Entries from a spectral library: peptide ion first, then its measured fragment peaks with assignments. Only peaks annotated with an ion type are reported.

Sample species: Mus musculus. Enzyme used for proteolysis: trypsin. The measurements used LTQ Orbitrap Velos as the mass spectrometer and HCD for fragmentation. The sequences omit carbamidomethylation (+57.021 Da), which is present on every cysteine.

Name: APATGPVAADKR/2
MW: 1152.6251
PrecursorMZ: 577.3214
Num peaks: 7
84.08 43 imm K-NH3
141.10 49 a(2)
169.10 88 b(2)
175.12 61 y(1)
240.13 21 b(3)
303.21 100 y(2)
756.42 29 y(7)
Probability correct: 0.99